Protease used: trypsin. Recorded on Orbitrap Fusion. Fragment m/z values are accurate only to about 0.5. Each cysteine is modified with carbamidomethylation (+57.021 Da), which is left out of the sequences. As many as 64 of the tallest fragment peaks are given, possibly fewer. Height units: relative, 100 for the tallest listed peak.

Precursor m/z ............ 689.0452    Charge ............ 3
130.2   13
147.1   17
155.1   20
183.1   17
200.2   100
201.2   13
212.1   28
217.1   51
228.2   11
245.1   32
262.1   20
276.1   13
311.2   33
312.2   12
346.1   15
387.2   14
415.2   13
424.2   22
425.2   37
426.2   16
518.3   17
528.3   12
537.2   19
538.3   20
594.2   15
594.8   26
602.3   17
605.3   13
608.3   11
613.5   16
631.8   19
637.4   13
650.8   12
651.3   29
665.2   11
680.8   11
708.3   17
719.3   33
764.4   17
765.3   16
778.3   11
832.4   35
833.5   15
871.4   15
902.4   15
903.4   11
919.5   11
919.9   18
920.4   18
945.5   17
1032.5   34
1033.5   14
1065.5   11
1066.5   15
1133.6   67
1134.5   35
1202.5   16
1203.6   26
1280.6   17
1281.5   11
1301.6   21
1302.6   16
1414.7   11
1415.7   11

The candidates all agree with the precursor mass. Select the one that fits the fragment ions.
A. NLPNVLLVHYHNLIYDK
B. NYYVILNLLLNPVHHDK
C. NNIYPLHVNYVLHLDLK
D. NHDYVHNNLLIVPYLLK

Candidate A. Totals of matched b and y ions: 17 for A, 8 for B, 8 for C and 6 for D.

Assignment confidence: almost certain, 99%
Fragment ions:
147.1 → y1+
200.2 → a2+
228.2 → b2+
245.1 → y2-NH3+
262.1 → y2+
425.2 → y3+
538.3 → y4+ or b5+
613.5 → y15+++
650.8 → b11++
708.3 → y11++ or b12++
765.3 → y6+
871.4 → y14++
902.4 → y7+
903.4 → y7+ M+1
919.9 → y15++
1065.5 → y8+
1202.5 → y9+
1301.6 → y10+
1302.6 → y10+ M+1
1414.7 → y11+ or b12+